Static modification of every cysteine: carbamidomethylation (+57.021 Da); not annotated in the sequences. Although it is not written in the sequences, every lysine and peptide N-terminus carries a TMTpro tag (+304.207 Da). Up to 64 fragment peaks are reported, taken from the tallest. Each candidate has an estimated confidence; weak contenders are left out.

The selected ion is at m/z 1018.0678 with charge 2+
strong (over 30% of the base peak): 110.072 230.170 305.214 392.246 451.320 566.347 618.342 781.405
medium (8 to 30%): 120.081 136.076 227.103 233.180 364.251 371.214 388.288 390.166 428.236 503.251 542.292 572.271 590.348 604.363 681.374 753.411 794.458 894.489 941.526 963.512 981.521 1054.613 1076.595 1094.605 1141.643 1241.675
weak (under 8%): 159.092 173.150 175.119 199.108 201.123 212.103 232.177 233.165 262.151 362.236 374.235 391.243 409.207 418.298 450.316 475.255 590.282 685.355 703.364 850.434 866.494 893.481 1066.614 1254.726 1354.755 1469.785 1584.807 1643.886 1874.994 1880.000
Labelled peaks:
  451.320 y1 +K
  566.347 y2 +D
  681.374 y3 +D
  794.458 y4 +I
  941.526 y5 +F
  1054.613 y6 +L
  1141.643 y7 +S
  1254.726 y8 +L
  1643.886 y11 +PEY
  392.246 b1 +S
  618.342 b3 +PE
  781.405 b4 +Y
  894.489 b5 +L
  981.521 b6 +S
  1094.605 b7 +L
  1241.675 b8 +F
  1354.755 b9 +I
  1469.785 b10 +D
  1584.807 b11 +D
  963.512 b6-18
  1076.595 b7-18
  364.251 a1
  590.348 a3
  753.411 a4
  866.494 a5
  1066.614 a7
  199.108 int. PE-28
  201.123 int. LS
  227.103 int. PE
  390.166 int. PEY
  503.251 int. PEYL
  590.282 int. PEYLS
  703.364 int. PEYLSL
  120.081 Imm-F
  136.076 Imm-Y
  305.214 intact tag
Proposed sequence: SPEYLSLFIDDK - 0.99
Error: +2.0 ppm; Intensity explained: 74%; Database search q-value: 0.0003; Source protein: Cullin-3 (CUL3, Q13618); Position in protein: 384-395; Organism: Homo sapiens; Stretches of unproven order: P2-E3

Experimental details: Sample origin: Homo sapiens. The protease used was trypsin. Instrument: Q Exactive, HCD.